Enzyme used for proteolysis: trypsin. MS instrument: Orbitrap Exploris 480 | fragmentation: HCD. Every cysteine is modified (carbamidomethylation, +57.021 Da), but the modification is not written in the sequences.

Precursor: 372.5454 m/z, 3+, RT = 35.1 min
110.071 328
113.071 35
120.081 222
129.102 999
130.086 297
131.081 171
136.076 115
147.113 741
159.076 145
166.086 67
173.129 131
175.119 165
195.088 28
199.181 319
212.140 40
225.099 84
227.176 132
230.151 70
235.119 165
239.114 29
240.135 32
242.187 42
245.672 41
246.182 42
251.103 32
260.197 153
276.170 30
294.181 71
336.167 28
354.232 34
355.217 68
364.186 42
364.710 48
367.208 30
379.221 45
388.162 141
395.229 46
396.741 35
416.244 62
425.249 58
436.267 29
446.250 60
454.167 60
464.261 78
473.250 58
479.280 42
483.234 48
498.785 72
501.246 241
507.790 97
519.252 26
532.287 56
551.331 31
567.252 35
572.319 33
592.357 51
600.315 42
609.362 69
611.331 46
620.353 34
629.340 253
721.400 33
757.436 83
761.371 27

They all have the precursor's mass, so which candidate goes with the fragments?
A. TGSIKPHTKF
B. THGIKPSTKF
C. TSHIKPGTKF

Choice A, TGSIKPHTKF.

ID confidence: 99%
Peak annotations: y1 (166.086); y2 (294.181); y3 (395.229); y4 (532.287); y5 (629.340); y6 (757.436); y6²⁺ (379.221); y8²⁺ (479.280); y9²⁺ (507.790); b2 (159.076); b7 (721.400); y2-H2O (276.170); y5-H2O (611.331); y9-H2O²⁺ (498.785); a2 (131.081); PHT internal (336.167); HTK internal (367.208); KPHT internal (464.261); imm H (110.071); imm F (120.081)